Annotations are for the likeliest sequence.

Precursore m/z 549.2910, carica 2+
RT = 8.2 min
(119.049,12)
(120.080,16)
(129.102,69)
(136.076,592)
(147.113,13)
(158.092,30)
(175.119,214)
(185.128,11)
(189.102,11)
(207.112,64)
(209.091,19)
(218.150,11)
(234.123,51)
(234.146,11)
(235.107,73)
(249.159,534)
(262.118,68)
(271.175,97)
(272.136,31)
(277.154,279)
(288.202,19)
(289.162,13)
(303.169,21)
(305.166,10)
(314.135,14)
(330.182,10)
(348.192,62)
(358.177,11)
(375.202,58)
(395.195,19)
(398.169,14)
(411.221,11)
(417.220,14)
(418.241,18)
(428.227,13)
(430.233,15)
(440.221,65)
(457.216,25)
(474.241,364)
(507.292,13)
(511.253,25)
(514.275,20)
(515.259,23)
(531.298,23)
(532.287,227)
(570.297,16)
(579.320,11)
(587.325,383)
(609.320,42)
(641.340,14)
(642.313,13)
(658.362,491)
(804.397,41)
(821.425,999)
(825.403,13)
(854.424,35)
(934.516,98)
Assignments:
  175.119 y1+
  289.162 y2+
  417.220 y3+
  474.241 y4+
  587.325 y5+
  658.362 y6+
  821.425 y7+
  934.516 y8+
  277.154 b2+
  440.221 b3+
  511.253 b4+
  158.092 y1-NH3+
  272.136 y2-NH3+
  457.216 y4-NH3+
  570.297 y5-NH3+
  641.340 y6-NH3+
  804.397 y7-NH3+
  249.159 a2+
  185.128 internal-AL
  207.112 internal-YA-CO
  235.107 internal-YA
  348.192 internal-LYA
  136.076 imm(Y)
ID: YLYALGQNR (secure, 99%)
Modified residues: none
Formula: C50H76N14O14
Calculated mass: 1096.5665 Da
Bonds covered: 8 of 8
Precursor neutral mass: 1096.567 Da

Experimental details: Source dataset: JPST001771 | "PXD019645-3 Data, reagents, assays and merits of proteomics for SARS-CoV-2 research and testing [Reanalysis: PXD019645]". Conditions of this sample: material: cells. Proteins were subjected to digestion with trypsin. The instrument in this experiment was Orbitrap Fusion Lumos.